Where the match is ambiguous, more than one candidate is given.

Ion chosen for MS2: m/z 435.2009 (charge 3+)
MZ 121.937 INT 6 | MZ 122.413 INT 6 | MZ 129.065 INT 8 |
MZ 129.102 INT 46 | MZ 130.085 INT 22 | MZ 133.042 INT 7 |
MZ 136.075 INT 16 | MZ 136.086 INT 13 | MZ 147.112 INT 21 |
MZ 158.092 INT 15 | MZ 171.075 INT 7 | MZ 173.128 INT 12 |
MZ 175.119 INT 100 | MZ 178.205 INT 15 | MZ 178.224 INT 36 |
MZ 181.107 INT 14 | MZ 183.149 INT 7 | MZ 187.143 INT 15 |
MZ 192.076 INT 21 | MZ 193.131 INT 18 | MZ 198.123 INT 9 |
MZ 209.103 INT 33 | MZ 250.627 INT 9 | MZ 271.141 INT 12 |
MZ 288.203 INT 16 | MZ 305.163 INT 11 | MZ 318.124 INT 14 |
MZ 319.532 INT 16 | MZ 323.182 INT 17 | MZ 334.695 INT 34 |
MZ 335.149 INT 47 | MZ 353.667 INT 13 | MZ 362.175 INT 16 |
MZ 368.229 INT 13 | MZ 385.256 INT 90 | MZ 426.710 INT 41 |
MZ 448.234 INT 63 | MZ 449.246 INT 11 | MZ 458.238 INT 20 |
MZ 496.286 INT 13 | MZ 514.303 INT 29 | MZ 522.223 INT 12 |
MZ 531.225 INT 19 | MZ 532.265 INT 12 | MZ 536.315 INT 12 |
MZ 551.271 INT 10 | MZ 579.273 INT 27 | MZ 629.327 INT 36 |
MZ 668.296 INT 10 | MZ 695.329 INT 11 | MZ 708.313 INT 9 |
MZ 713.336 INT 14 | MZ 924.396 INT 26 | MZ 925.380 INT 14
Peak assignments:
m/z 175.12: y1 +R
m/z 335.15: y2 +C[Carbamidomethyl]
m/z 448.23: y3 +I
m/z 579.27: y4 +M
m/z 708.31: y5 +E
m/z 924.40: y7 +SE
m/z 531.23: y8^2 +H
m/z 158.09: y1-17
m/z 318.12: y2-17
m/z 522.22: y8-18^2
m/z 133.04: immonium C(cam)
What it could be:
  K[GG]HSEEMIC[Carbamidomethyl]R (prob. 99%)
Mods: a diglycine remnant of ubiquitin on K1 and carbamidomethylation on C8
Formula: C51H86N18O18S2
Calculated monoisotopic mass: 1302.5809 Da
Precursor error: -0.0 ppm
Share of listed intensity explained: 30%
Bond coverage: 7 of 8
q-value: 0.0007
Taxon: Homo sapiens
Neutral mass: 1302.581 Da

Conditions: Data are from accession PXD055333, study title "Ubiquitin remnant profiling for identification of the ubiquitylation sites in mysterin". The specimen is from Homo sapiens. The sample: strain: HEK293T; material: cells; genotype: mysterin ATPase mutant (K2426A/K2775A) overexpression; extract: K-ε-GG ubiquitin remnant peptide enrichment. The digest was prepared with trypsin. Which instrument and fragmentation? Orbitrap Fusion Lumos and HCD.